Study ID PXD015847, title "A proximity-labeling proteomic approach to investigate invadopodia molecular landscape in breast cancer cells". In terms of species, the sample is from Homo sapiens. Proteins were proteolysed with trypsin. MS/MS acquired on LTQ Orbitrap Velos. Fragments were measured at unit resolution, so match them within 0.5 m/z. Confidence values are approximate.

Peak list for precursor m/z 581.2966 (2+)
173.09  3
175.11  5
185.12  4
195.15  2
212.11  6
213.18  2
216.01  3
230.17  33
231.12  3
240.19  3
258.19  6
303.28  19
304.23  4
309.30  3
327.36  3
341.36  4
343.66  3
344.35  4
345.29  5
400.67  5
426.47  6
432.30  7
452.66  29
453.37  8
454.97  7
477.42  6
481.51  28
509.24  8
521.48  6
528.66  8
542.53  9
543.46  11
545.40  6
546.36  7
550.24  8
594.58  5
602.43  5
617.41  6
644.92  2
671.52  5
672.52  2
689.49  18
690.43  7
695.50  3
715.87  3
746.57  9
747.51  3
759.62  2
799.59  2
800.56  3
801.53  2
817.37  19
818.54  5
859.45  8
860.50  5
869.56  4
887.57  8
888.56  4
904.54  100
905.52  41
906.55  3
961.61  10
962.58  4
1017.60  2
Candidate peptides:
1. (+57.02)-SISQEQEKR (good)
PTMs: carbamidomethylation on the N-terminus
Formula: C46H80N16O19
Theoretical neutral mass: 1160.5786 Da
Share of listed intensity explained: 58%
Bond coverage: 8 of 8
Protein match: TBC1 domain family member 15 (TBC1D15, Q8TC07)
Position in protein: 392-400
Protein's organism: Homo sapiens
Neutral mass: 1160.579 Da
Ion assignments: y1 = 175.11; a2 = 230.17; b2-H2O = 240.19; b2 = 258.19; y2 = 303.28; b3-H2O = 327.36; y3 = 432.30; y7^2 = 452.66; b5 = 602.43; y5 = 689.49; y5+i = 690.43; y6 = 817.37; y6+i = 818.54; b7 = 859.45; b7+i = 860.50; y7-NH3 = 887.57; y7-NH3+i = 888.56; y7 = 904.54; y7+i = 905.52; y8 = 1017.60